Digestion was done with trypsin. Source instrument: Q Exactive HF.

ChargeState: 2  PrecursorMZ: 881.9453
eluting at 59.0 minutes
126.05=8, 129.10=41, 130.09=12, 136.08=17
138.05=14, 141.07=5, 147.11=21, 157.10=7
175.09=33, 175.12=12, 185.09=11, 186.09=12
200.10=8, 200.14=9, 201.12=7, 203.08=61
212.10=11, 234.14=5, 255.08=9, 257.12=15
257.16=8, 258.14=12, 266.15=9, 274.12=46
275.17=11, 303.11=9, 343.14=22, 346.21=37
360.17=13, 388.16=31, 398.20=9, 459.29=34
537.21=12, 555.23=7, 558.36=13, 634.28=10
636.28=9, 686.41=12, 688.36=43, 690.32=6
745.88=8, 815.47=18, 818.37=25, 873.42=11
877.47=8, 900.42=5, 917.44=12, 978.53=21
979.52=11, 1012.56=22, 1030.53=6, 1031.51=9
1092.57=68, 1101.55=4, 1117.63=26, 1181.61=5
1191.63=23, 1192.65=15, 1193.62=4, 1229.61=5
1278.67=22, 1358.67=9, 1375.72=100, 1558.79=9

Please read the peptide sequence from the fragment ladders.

Given a precursor m/z of 881.9453 and a charge of 2+, the neutral mass equals 1761.876 Da.

y series, C-terminal residue first, counted from water plus a proton (19.018):
y1 147.11: +128.09 = K
y2 275.17: +128.06 = Q
y3 346.21: +71.04 = A
y4 459.29: +113.08 = L/I
y5 558.36: +99.07 = V
y6 686.41: +128.05 = Q
y7 815.47: +129.06 = E
y8 978.53: +163.06 = Y
y9 1092.57: +114.04 = N
y10 1191.63: +99.06 = V
y11 1278.67: +87.04 = S
y12 1375.72: +97.05 = P
Beyond the last y ion, up to the whole peptide (MH+): 387.16 = an open gap

b-ion series, N-terminus onward, starting at 1.007 (a proton):
b2 203.08: +202.07 = maybe A + M, or D + S; order not shown
b3 274.12: +71.04 = A
b4 388.16: +114.04 = N

What the steps support is {202.07}ANPSVNYEQVLAQK; they leave the rest open. L = Leu or Ile.

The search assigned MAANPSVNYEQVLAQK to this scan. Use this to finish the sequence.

MA accounts for the 202.07 gap (calc. 202.078).
Peptide mass: 1761.872 Da (calculated).

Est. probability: 99%
What each peak is:
mz,ion
1375.72,y12
1092.57,y9
203.08,b2
274.12,b3
688.36,y12(2+)
129.10,y1-H2O
346.21,y3
459.29,y4
175.09,a2
388.16,b4
1191.63,y10
1278.67,y11
147.11,y1
978.53,y8
815.47,y7
136.08,Imm-Y
257.12,internal AAN
558.36,y5
360.17,a4
186.09,internal AN
130.09,y1-NH3
686.41,y6
258.14,y2-NH3
275.17,y2
873.42,prec-NH3(2+)
185.09,internal PS
212.10,internal NP
398.20,internal NPSV
257.16,y2-H2O
200.10,internal AQ
157.10,internal PS-CO